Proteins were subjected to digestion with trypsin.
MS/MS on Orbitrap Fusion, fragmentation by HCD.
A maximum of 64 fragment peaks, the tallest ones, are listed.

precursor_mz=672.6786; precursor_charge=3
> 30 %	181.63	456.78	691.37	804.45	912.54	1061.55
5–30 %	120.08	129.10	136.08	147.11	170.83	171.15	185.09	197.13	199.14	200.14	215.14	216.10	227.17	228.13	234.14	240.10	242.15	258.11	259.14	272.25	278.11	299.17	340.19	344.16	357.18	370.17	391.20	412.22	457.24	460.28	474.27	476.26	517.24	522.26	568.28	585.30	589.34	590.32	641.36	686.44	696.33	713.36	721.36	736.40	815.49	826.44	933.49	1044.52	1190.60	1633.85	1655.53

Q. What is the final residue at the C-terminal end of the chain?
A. K = lysine.

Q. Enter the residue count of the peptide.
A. The peptide is 18 residues long.

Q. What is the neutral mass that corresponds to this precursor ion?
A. Take the m/z, subtract 1.00728, multiply what remains by 3, and you get 2015.014 Da.

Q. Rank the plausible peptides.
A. {"ASANLQQLEQEITNLESK": "99%"}

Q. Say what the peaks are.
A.
129.10 y1-H2O
147.11 y1
234.14 y2
299.17 internal ANL
344.16 b4
457.24 b5
568.28 b6-NH3
585.30 b6
590.32 y5
691.37 y6
696.33 b7-NH3
713.36 b7
804.45 y7
826.44 b8
933.49 y8
1044.52 y9-NH3
1061.55 y9
1190.60 y10
Likely also present: VVYNIFPSGQPELIALEK, 3+, precursor 673.04. Ions: b2 199.14, y4 460.28, y6 686.44, b6 736.40, y8 912.54